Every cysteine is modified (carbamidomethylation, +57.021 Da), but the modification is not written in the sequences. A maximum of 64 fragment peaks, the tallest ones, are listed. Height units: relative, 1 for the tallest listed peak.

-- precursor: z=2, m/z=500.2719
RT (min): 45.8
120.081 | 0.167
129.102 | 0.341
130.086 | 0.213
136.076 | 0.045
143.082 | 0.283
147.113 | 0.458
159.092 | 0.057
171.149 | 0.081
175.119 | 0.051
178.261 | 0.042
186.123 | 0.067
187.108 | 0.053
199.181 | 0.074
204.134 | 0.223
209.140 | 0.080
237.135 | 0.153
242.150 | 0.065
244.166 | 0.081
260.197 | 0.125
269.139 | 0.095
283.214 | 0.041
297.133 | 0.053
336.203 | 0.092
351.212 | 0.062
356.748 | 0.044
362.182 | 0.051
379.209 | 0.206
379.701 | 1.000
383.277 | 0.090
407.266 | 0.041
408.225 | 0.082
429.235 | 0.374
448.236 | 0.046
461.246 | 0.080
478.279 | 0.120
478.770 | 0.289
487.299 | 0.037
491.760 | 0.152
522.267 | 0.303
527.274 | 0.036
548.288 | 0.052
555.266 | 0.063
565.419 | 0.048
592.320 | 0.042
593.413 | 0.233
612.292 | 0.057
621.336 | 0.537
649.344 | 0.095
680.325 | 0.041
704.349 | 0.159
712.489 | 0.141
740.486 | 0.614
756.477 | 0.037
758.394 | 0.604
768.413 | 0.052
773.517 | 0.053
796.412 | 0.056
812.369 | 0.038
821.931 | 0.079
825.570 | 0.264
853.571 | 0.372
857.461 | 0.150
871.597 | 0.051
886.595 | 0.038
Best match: [Carbamyl]-VVHVNGFGK
Match probability: 0.85
Lower-ranked matches: anything else (0.15)
Elemental formula: C45H70N14O12 | Theoretical neutral mass: 998.5298 Da | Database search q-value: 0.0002 | Organism: Mus musculus | Neutral mass: 998.529 Da | Residues whose order the peaks leave open: none
Fragment matches: imm. F = 120.081 | y1-H2O = 129.102 | y1-NH3 = 130.086 | b1 = 143.082 | y1 = 147.113 | y2-H2O = 186.123 | y2-NH3 = 187.108 | y2 = 204.134 | int VH-CO = 209.140 | int VH = 237.135 | b2 = 242.150 | int VHV = 336.203 | a3 = 351.212 | b3 = 379.209 | y7²⁺ = 379.701 | y4 = 408.225 | y8²⁺ = 429.235 | b4 = 478.279 | prec-NH3²⁺ = 491.760 | y5 = 522.267 | b5 = 592.320 | y6 = 621.336 | b6 = 649.344 | y7 = 758.394 | a7 = 768.413 | b7 = 796.412 | y8 = 857.461

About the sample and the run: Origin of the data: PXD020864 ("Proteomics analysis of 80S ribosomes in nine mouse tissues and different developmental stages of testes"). This one is from Mus musculus. Conditions of this sample: material: kidney; time: adult; extract: 80S ribosome (monosome) proteins. Peptides were generated by digestion with trypsin. Instrument: Orbitrap Fusion Lumos; fragmentation: HCD.